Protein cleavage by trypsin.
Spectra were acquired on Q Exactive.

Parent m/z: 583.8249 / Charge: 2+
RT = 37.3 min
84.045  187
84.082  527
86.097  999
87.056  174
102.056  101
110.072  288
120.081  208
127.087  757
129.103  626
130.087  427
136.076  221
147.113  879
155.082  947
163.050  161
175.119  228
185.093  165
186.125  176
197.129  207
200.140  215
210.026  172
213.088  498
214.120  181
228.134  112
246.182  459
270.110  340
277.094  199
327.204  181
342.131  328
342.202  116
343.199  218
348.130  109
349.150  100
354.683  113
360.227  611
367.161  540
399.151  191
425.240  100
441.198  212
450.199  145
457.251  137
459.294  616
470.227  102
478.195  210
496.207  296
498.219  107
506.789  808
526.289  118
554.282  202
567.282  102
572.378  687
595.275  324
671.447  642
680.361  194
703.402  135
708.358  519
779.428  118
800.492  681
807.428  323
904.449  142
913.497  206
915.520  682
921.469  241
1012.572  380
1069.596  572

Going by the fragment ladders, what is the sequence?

The precursor m/z of 583.8249 at charge 2+ translates to a neutral mass of 1165.635 Da.

From the C-terminus, the y series, with water plus one proton (19.018) as its origin:
y1 147.113: +128.095 = K
y2 246.182: +99.069 = V
y3 360.227: +114.045 = N
y4 459.294: +99.067 = V
y5 572.378: +113.084 = L/I
y6 671.447: +99.069 = V
y7 800.492: +129.045 = E
y8 915.520: +115.028 = D
y9 1012.572: +97.052 = P
y10 1069.596: +57.024 = G
Subtracting the last y ion from MH+: 97.05 = P

b series from the N-terminal end, starting value H+ (1.007):
b2 155.082: +154.075 = a gap (could be G + P, in either order)
b4 367.161: +212.079 = a gap (could be D + P, in either order)
b5 496.207: +129.046 = E
b6 595.275: +99.068 = V
b7 708.358: +113.083 = L/I
b8 807.428: +99.070 = V
b9 921.469: +114.041 = N
Delta mass, final b ion to full peptide (MH+ minus water): 227.16 = a gap (could be K + V, in either order)

Match = PGPDEVLVNVK, mass (calc.) = 1165.634 Da. Note that the steps do not separate L from I.

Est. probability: 99%
Peak annotations: 86.097: immonium L/I; 155.082: b2; 147.113: y1; 506.789: y9++; 127.087: a2; 572.378: y5; 915.520: y8; 800.492: y7; 671.447: y6; 129.103: y1-H2O; 459.294: y4; 360.227: y3; 1069.596: y10; 367.161: b4; 84.082: immonium K-NH3; 708.358: b7; 213.088: internal PD; 246.182: y2; 130.087: y1-NH3; 1012.572: y9; 270.110: internal GPD; 342.131: internal PDE; 595.275: b6; 807.428: b8; 496.207: b5; 921.469: b9; 343.199: y3-NH3; 441.198: internal PDEV; 478.195: b5-H2O; 554.282: internal PDEVL; 680.361: a7; 399.151: internal GPDE; 84.045: immonium E-H2O; 214.120: internal VN; 327.204: internal LVN; 186.125: internal VN-CO; 87.056: immonium N; 185.093: internal PD-CO; 904.449: b9-NH3; 779.428: a8; 526.289: y10-H2O++; 342.202: internal EVL; 567.282: a6; 102.056: immonium E; 349.150: b4-H2O